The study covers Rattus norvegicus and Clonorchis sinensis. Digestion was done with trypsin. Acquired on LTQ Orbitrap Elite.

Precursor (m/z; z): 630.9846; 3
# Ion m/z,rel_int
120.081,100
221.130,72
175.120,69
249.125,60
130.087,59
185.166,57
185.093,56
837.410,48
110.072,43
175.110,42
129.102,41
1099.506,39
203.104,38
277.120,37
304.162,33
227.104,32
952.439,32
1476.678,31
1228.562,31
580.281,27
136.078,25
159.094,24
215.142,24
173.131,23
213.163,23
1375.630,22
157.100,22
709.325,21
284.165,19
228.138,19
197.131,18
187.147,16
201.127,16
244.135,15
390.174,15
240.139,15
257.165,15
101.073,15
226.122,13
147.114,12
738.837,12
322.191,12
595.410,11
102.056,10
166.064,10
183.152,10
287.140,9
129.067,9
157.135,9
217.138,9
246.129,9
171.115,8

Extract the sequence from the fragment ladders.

Neutral precursor mass: 1889.932 Da, from m/z 630.9846 at charge 3+.

The y series goes from the C-terminus, and its starting value is water plus a proton (19.018):
y1 175.120: +156.102 = R
y2 304.162: +129.042 = E
y4 580.281: +276.119 = a gap, perhaps E + F
y5 709.325: +129.044 = E
y6 837.410: +128.085 = K
y7 952.439: +115.029 = D
y8 1099.506: +147.067 = F
y9 1228.562: +129.056 = E
y10 1375.630: +147.068 = F
y11 1476.678: +101.048 = T
From the final y ion to the full peptide (MH+): 414.26 = an unread stretch

That gives (414.26 Da)TFEFDKE(276.119 Da)ER; these steps do not settle the rest.

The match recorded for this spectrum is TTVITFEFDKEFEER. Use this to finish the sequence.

414.26 = TTVI (calculated 414.248)
276.119 = FE (calculated 276.111)
Total: 1889.905 Da calculated, 1889.932 Da from the precursor.

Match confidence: 99%
Fragment matches:
m/z 175.120: y1
m/z 304.162: y2
m/z 580.281: y4
m/z 709.325: y5
m/z 837.410: y6
m/z 952.439: y7
m/z 1099.506: y8
m/z 1228.562: y9
m/z 1375.630: y10
m/z 1476.678: y11
m/z 738.837: y11²⁺
m/z 203.104: b2
m/z 287.140: y2-NH3
m/z 185.093: b2-H2O
m/z 284.165: b3-H2O
m/z 175.110: a2
m/z 173.131: int TV-CO
m/z 185.166: int VI-CO
m/z 187.147: int IT-CO
m/z 197.131: int IT-H2O
m/z 201.127: int TV
m/z 213.163: int VI
m/z 215.142: int IT
m/z 221.130: int TF-CO
m/z 249.125: int TF
m/z 277.120: int FE
m/z 102.056: imm E
m/z 120.081: imm F